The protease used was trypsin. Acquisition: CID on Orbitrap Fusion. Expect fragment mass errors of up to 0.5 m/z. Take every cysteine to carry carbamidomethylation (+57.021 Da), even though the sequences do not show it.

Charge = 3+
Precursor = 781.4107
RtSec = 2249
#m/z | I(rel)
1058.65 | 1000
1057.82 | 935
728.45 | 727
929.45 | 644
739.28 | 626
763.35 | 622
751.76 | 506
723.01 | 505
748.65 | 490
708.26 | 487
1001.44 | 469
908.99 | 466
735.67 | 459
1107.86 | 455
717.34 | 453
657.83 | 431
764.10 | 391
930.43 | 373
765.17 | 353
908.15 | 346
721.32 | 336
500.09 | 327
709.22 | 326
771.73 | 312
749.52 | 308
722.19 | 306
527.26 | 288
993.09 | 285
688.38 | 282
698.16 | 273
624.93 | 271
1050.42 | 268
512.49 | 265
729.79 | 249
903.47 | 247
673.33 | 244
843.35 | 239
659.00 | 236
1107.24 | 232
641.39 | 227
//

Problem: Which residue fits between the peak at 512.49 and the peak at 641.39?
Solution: The separation is 128.90, consistent with glutamate (E) at residue mass 129.04.

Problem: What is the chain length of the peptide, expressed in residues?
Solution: Residues: 21.

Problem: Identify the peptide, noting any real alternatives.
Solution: KVLADCRATLGEVSNSEHSLR (confident)

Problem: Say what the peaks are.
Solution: 512.49 (y4), 641.39 (y5), 728.45 (y6), 929.45 (y8), 1001.44 (y18(2+)), 1057.82 (y19(2+)), 1107.86 (y20(2+)), 527.26 (b5), 843.35 (b7), 657.83 (b12(2+)), 930.43 (y8+i)

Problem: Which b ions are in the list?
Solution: b5, b7 and b12.